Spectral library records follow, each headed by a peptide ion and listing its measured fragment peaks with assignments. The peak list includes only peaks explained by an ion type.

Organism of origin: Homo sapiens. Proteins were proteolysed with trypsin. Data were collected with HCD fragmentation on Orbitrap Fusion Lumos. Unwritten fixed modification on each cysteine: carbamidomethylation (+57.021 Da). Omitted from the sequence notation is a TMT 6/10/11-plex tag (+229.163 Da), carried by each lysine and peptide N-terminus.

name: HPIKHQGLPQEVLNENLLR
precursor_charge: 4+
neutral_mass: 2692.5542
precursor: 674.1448
mz: [175.119,198.123,226.118,230.170,244.092,288.203,339.234,355.162,357.177,357.901,367.230,400.585,401.289,419.593,454.229,457.288,467.816,471.221,498.301,515.331,532.324,536.345,568.405,575.339,600.375,628.886,644.373,654.352,685.427,741.383,758.415,797.982,854.471,862.504,871.500,890.540,970.566,1099.609,1210.645,1227.670,1324.716]
intensity: [212,74,306,464,70,65,143,329,80,87,618,187,63,790,68,515,324,61,66,197,245,459,61,296,248,653,205,83,1000,94,722,106,78,230,854,111,345,347,113,88,224]
ann: ["y1","int PQ-CO","int PQ","whole tag","int NE","y2","a1","int PQE","int QEV","b5³⁺","b1","b6³⁺","y3","b7³⁺","int PQEV","b8³⁺","b4²⁺","int LNEN","y4-NH3","y4","b10³⁺","b5²⁺","int PIK","b11³⁺","b6²⁺","b7²⁺","y5","y11-NH3²⁺","b8²⁺","y6-NH3","y6","b10²⁺","y7-NH3","b11²⁺","y7","int PIKHQG","y8","y9","y10-NH3","y10","y11"]
Confidence in the match: almost certain, 99%